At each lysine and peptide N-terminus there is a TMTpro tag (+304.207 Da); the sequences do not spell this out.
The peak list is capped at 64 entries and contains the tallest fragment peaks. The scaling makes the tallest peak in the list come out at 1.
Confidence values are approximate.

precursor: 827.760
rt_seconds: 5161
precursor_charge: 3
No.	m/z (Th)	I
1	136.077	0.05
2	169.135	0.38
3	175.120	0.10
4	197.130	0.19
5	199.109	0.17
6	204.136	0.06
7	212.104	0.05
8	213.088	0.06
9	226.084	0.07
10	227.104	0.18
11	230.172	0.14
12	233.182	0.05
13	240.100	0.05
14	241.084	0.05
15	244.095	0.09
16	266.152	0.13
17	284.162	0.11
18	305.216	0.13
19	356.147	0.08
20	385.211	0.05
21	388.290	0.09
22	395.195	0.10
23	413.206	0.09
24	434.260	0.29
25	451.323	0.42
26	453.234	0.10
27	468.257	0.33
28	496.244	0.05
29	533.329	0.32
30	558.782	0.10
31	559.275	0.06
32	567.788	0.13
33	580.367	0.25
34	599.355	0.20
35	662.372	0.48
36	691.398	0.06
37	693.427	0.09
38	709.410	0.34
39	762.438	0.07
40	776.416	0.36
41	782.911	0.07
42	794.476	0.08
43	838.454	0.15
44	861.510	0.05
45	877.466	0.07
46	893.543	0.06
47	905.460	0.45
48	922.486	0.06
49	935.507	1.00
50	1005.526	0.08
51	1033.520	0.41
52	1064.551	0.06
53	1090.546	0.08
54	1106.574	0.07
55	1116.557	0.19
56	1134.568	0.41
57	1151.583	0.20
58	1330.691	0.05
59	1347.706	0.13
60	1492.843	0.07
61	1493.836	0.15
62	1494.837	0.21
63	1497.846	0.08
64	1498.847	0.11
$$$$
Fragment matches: 451.323 = y1 +K, 580.367 = y2 +E, 709.410 = y3 +E, 838.454 = y4 +E, 935.507 = y5 +P, 468.257 = y5²⁺, 1064.551 = y6 +E, 1151.583 = y7 +S, 1347.706 = y9 +PV, 434.260 = b1 +E, 533.329 = b2 +V, 662.372 = b3 +E, 776.416 = b4 +N, 905.460 = b5 +E, 1033.520 = b6 +Q, 1134.568 = b7 +T, 1330.691 = b9 +PV, 691.398 = y3-H2O, 567.788 = y7-NH3²⁺, 1116.557 = b7-H2O, 877.466 = a5, 1005.526 = a6, 1106.574 = a7, 169.135 = int. PV-CO, 197.130 = int. PV, 199.109 = int. TP, 226.084 = int. EN-H2O, 227.104 = int. EP, 244.095 = int. EN, 266.152 = int. PVS-H2O, 284.162 = int. PVS, 356.147 = int. EPE, 385.211 = int. TPVS, 413.206 = int. PVSE, 305.216 = whole tag
Plausible peptides:
1) EVENEQTPVSEPEEEK: near certain, 99%
Mods: only the fixed ones
Theoretical neutral mass: 2480.2415 Da
Intensity explained: 76%
Bond coverage: 14 of 15
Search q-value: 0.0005
Source protein: Band 4.1-like protein 2 (Epb41l2, O70318)
Protein positions: 29-44
Organism: Mus musculus
Measured neutral mass: 2480.258 Da
Order taken from the database: P8-V9

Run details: Biological source: Mus musculus. Sample conditions: run type: fraction series; material: hippocampus; fraction: 9. Protease used: trypsin. The measurements used Orbitrap Exploris 480 as the mass spectrometer and HCD for fragmentation.